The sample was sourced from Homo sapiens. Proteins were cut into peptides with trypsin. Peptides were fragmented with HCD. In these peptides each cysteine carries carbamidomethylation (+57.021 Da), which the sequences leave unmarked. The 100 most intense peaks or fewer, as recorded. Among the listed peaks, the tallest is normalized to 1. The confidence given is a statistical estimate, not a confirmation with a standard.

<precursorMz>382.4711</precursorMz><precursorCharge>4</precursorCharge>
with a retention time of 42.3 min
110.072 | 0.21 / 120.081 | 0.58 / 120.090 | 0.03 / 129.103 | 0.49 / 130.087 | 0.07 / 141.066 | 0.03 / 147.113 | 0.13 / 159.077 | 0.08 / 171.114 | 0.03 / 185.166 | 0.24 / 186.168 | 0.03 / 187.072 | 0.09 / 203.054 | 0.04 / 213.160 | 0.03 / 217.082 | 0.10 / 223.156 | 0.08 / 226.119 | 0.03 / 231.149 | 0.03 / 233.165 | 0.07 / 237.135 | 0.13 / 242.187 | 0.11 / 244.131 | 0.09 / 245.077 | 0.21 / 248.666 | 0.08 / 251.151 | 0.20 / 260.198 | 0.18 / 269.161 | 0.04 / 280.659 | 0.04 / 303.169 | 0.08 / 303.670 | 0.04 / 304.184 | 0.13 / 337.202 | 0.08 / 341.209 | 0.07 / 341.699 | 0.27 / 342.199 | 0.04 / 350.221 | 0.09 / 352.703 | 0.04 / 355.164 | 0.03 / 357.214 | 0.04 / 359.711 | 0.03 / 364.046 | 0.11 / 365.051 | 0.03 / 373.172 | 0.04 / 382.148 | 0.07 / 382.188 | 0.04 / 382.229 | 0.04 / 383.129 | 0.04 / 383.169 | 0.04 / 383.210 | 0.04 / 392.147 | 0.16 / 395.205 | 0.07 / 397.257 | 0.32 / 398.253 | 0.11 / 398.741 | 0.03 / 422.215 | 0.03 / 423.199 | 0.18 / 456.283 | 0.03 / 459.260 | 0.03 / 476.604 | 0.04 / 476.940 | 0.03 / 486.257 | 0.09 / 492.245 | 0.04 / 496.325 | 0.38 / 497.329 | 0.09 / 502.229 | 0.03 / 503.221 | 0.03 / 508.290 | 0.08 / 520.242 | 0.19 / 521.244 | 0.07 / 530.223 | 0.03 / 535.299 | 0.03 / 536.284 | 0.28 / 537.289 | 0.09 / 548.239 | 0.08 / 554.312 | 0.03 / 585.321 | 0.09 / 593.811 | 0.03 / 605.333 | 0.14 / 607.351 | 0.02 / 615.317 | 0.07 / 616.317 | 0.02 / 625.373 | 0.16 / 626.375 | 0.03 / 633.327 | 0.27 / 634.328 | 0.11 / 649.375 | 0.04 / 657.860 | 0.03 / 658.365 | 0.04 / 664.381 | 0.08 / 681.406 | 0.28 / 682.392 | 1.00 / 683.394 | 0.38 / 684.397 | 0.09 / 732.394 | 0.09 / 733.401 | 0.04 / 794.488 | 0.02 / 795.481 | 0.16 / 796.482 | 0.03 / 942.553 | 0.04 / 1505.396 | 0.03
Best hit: VLKDEFLGQ(+0.98)VHLK
Estimated confidence: 0.99
Monoisotopic mass: 1525.8504 Da
Intensity explained: 70%
Cleavages seen: 12 of 12
Species: Homo sapiens
Interpreted peaks: 147.11: y1; 260.20: y2; 397.26: y3; 496.33: y4; 248.67: y4^2+; 625.37: y5; 682.39: y6; 341.70: y6^2+; 795.48: y7; 942.55: y8; 593.81: y10^2+; 657.86: y11^2+; 476.60: y12^3+; 213.16: b2; 456.28: b4; 585.32: b5; 732.39: b6; 129.10: y1-18; 130.09: y1-17; 242.19: y2-18; 185.17: a2; 159.08: int(GQ(+0.98)-28); 171.11: int(LG); 187.07: int(GQ(+0.98)); 217.08: int(DE-28); 223.16: int(HL-28); 237.14: int(VH); 244.13: int(KD); 245.08: int(DE); 251.15: int(HL); 350.22: int(VHL); 355.16: int(KDE-18); 357.21: int(LKD); 373.17: int(KDE); 392.15: int(DEF); 423.20: int(GQ(+0.98)VH); 486.26: int(LKDE); 520.24: int(KDEF); 110.07: immonium H; 120.08: immonium F; 186.17: a2 13C; 342.20: y6^2+ 13C; 476.94: y12^3+ 13C; 497.33: y4 13C; 521.24: int(KDEF) 13C; 626.38: y5 13C; 658.37: y11^2+ 13C; 683.39: y6 13C; 684.40: y6 13C2; 733.40: b6 13C; 796.48: y7 13C